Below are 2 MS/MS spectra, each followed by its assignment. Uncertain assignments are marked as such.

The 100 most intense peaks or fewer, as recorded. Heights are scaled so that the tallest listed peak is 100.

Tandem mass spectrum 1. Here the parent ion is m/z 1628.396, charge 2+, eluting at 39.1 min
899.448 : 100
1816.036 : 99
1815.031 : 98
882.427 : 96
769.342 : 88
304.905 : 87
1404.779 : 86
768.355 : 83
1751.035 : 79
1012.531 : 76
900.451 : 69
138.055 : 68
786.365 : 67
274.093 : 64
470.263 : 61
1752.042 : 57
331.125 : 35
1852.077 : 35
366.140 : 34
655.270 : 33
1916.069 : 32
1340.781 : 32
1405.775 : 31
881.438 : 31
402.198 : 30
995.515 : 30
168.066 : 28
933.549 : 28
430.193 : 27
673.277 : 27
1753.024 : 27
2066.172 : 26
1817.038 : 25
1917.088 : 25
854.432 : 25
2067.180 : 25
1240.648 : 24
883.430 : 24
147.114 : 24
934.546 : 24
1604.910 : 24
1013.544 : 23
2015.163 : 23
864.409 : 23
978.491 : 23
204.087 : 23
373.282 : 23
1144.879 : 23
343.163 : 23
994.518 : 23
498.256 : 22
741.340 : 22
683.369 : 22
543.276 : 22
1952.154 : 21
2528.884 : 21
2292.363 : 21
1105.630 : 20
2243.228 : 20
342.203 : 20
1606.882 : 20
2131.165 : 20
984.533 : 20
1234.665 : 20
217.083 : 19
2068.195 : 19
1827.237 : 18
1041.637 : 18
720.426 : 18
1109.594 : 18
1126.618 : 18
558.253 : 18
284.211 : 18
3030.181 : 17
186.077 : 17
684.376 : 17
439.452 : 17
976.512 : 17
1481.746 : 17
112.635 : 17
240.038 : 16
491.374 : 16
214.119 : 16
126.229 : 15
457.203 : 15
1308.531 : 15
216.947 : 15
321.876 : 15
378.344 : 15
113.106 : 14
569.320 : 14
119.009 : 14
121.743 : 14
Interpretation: SENVQDLLLLDVTPLSLGIETAGGVM[+15.9949]TVLIK isolated at M+1 (confident)
Modifications: oxidation on M26
Source protein: Heat shock cognate 71 kDa protein (HSPA8, P11142)
Peaks accounted for:
mz,ion
147.114,y1
373.282,y3
720.426,y6
933.549,y9
1105.630,y11
1234.665,y12
1404.779,y14
1604.910,y16
1815.031,y18
1916.069,y19
2015.163,y20
2243.228,y22
217.083,b2
331.125,b3
430.193,b4
558.253,b5
673.277,b6
786.365,b7
899.448,b8
1012.531,b9
1240.648,b11
1041.637,y11-CH4SO
1751.035,y18-CH4SO
1852.077,y19-CH4SO
2066.172,y21-CH4SO
1340.781,y26-NH3++
655.270,b6-H2O
768.355,b7-H2O
769.342,b7-NH3
881.438,b8-H2O
882.427,b8-NH3
994.518,b9-H2O
995.515,b9-NH3
402.198,a4
984.533,a9
214.119,int. NV
342.203,int. DLL
343.163,int. ENV
457.203,int. NVQD
470.263,int. QDLL
883.430,b8-NH3 M+1
900.451,b8 M+1
934.546,y9 M+1
1405.775,y14 M+1
1752.042,y18-CH4SO M+1
1816.036,y18 M+1
1817.038,y18 M+2
1917.088,y19 M+1
2067.180,y21-CH4SO M+1
2068.195,y21-CH4SO M+2

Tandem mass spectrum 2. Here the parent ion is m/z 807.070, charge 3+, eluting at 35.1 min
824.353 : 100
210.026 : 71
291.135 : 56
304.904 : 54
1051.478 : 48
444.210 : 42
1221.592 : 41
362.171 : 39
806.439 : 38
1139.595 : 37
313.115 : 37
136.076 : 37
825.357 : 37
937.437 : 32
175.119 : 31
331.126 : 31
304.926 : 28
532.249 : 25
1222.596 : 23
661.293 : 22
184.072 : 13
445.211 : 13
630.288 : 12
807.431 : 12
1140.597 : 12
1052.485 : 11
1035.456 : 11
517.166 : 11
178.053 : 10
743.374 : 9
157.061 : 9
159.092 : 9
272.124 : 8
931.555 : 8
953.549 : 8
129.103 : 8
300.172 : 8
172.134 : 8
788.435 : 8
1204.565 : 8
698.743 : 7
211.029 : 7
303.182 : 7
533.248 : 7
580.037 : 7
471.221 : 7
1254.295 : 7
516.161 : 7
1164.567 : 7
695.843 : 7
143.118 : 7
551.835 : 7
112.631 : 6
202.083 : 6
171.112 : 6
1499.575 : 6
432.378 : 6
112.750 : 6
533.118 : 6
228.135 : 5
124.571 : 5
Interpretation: [+57.0215]-GSELWLGVDALGLNIYEQNDR (leaning)
Peaks accounted for:
mz,ion
175.119,y1
532.249,y4
661.293,y5
824.353,y6
937.437,y7
1051.478,y8
1164.567,y9
1221.592,y10
202.083,b2
331.126,b3
444.210,b4
630.288,b5
743.374,b6
1204.565,y10-NH3
184.072,b2-H2O
313.115,b3-H2O
143.118,int. LG-CO
171.112,int. LG
228.135,int. LN
272.124,int. GVD
300.172,int. LW
136.076,immonium Y
159.092,immonium W
445.211,b4 M+1
533.248,y4 M+1
825.357,y6 M+1
1052.485,y8 M+1
1222.596,y10 M+1

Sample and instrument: organism=Homo sapiens. Protease: trypsin. Instrument of acquisition: Q Exactive HF.